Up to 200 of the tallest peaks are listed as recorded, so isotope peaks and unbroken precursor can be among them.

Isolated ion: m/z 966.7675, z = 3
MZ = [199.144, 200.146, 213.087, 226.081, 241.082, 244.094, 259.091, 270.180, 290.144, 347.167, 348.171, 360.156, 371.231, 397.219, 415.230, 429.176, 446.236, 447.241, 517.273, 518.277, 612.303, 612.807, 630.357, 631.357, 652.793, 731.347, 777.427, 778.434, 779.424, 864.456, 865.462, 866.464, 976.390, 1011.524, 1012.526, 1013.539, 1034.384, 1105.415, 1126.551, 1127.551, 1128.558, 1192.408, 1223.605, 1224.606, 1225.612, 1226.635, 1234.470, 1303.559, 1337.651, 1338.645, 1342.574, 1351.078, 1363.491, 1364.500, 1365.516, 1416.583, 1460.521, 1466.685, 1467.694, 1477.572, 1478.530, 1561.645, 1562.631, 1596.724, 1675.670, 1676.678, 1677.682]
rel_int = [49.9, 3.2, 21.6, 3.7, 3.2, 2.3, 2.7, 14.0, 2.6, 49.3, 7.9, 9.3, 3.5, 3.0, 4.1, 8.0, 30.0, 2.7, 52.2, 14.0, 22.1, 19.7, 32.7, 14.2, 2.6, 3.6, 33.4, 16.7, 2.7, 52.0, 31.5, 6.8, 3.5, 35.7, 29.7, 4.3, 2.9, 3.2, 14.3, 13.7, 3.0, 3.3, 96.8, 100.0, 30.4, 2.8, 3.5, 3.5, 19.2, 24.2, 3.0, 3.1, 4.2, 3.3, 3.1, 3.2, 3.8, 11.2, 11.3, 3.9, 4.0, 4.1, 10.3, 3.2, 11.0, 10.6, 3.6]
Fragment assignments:
m/z 199.144: b2
m/z 200.146: b2 M+1
m/z 213.087: int PD
m/z 226.081: int NE-H2O
m/z 241.082: int EE-H2O
m/z 244.094: int NE
m/z 259.091: int EE
m/z 270.180: b3
m/z 290.144: y2
m/z 347.167: y3
m/z 348.171: y3 M+1
m/z 360.156: int PDF
m/z 371.231: b4
m/z 397.219: int ATK[GG]-H2O
m/z 415.230: int ATK[GG]
m/z 446.236: y4
m/z 447.241: y4 M+1
m/z 517.273: y5
m/z 518.277: y5 M+1
m/z 612.303: y11 2+
m/z 612.807: y11 2+ M+1
m/z 630.357: y6
m/z 631.357: y6 M+1
m/z 777.427: y7
m/z 778.434: y7 M+1
m/z 864.456: y8
m/z 865.462: y8 M+1
m/z 866.464: y8 M+2
m/z 1011.524: y9
m/z 1012.526: y9 M+1
m/z 1126.551: y10
m/z 1127.551: y10 M+1
m/z 1128.558: y10 M+2
m/z 1223.605: y11
m/z 1224.606: y11 M+1
m/z 1225.612: y11 M+2
m/z 1303.559: b11
m/z 1337.651: y12
m/z 1338.645: y12 M+1
m/z 1466.685: y13
m/z 1467.694: y13 M+1
m/z 1561.645: b13
m/z 1675.670: b14
m/z 1676.678: b14 M+1
m/z 1677.682: b14 M+2
Top candidate: VVATK[GG]DC[Carbamidomethyl]DGNEEENPDFSFLAVGDR (confident, 99%)
Modified residues: a diglycine remnant of ubiquitin on K5 and carbamidomethylation on C7 | Elemental formula: C121H184N34O47S | Calculated monoisotopic mass: 2897.2774 Da | Matched intensity: 92% | Bond coverage: 16 of 24 | Taxon: Mus musculus | Measured neutral mass: 2897.281 Da | Residues the ladder does not order: K5-E11, D24-R25

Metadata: Sample species: Mus musculus. Recorded for this sample: material: macrophages; treatment: lipopolysaccharide; extract: K-ε-GG ubiquitin remnant peptide enrichment. The peptides result from digestion with trypsin. These are HCD spectra acquired on Q Exactive.